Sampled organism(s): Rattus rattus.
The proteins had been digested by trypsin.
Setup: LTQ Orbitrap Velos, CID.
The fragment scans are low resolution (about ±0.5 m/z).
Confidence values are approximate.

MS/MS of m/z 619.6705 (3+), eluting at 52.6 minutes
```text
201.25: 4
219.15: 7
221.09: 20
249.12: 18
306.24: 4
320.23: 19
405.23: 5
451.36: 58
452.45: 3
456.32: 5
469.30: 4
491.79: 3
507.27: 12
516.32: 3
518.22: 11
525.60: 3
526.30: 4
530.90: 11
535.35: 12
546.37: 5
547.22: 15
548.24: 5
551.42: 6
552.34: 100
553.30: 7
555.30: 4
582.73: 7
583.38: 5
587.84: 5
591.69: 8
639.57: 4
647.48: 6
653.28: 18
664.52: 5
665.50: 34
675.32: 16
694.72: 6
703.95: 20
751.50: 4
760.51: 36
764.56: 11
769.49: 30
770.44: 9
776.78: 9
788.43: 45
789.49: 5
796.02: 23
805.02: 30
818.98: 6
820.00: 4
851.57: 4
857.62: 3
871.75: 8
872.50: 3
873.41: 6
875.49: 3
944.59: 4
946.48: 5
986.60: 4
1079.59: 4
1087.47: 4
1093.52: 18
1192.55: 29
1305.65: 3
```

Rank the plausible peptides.
TFAPEEISAM[Oxidation]VLTK[iTRAQ8plex] (99%)

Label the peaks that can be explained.
m/z 451.36: y1+
m/z 552.34: y2+
m/z 665.50: y3+
m/z 764.56: y4+
m/z 456.32: y5++
m/z 491.79: y6++
m/z 591.69: y8++
m/z 769.49: y11++
m/z 805.02: y12++
m/z 249.12: b2+
m/z 320.23: b3+
m/z 546.37: b5+
m/z 675.32: b6+
m/z 788.43: b7+
m/z 875.49: b8+
m/z 946.48: b9+
m/z 1093.52: b10+
m/z 547.22: b10++
m/z 1192.55: b11+
m/z 1305.65: b12+
m/z 653.28: b12++
m/z 703.95: b13++
m/z 526.30: y7-H2O++
m/z 760.51: y11-H2O++
m/z 796.02: y12-H2O++
m/z 587.84: b11-H2O++
m/z 221.09: a2+
m/z 518.22: a5+
m/z 535.35: y7++ or y2-NH3+
m/z 452.45: y1+ 13C
m/z 553.30: y2+ 13C
m/z 789.49: b7+ 13C

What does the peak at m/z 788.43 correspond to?
The peak at m/z 788.43 is b7+: the first 7 residues (TFAPEEI), charge 1+.

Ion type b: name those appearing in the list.
b2, b3, b5, b6, b7, b8, b9, b10, b11, b12 and b13.